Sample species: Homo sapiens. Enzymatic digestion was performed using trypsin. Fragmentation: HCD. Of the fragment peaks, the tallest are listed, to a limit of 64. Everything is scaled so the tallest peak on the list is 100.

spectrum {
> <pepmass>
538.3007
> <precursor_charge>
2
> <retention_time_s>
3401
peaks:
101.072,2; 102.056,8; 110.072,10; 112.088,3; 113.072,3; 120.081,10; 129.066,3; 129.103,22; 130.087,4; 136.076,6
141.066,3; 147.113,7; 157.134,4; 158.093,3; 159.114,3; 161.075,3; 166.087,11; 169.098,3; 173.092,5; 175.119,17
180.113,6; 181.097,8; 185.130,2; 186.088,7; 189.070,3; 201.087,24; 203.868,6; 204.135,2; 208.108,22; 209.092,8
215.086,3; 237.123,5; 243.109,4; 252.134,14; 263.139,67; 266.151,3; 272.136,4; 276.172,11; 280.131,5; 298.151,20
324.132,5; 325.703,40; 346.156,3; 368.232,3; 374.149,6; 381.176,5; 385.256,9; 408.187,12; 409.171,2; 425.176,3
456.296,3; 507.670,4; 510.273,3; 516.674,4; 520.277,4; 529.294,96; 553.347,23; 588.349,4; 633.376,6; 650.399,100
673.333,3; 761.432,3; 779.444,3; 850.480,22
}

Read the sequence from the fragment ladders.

The precursor appears at m/z 538.3007 with charge 2+; its neutral mass is 1074.587 Da.

y series from the C-terminal end, starting value H2O + H+ (19.018):
y1 175.119: +156.101 = R
y3 385.256: +210.137 = a gap that fits L/I + P (order open)
y4 456.296: +71.040 = A
y5 553.347: +97.051 = P
y6 650.399: +97.052 = P
y7 779.444: +129.045 = E
y8 850.480: +71.036 = A
Remaining mass between the last y ion and MH+: 225.11 = a gap that fits P + Q (order open)

Together the steps give (225.11 Da)AEPPA(210.137 Da)R, with each open stretch written as its mass.

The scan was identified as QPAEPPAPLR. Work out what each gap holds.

- QP: calculated 225.111, observed 225.11
- PL: calculated 210.137, observed 210.137
The peptide's calculated mass is 1074.582 Da.

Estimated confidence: secure
Peaks accounted for: 650.399 is y6 | 529.294 is precursor-H2O^2 | 325.703 is y6^2 | 201.087 is AE internal | 553.347 is y5 | 208.108 is b2-H2O | 850.480 is y8 | 175.119 is y1 | 408.187 is b4-H2O | 385.256 is y3 | 209.092 is b2-NH3 | 102.056 is imm E | 633.376 is y6-NH3 | 173.092 is AE-CO internal | 280.131 is b3-NH3 | 673.333 is b7-H2O | 112.088 is imm R-NH3 | 779.444 is y7 | 761.432 is y7-H2O | 456.296 is y4 | 169.098 is PA internal | 266.151 is PPA internal | 368.232 is y3-NH3 | 158.093 is y1-NH3 | 409.171 is b4-NH3 | 101.072 is a1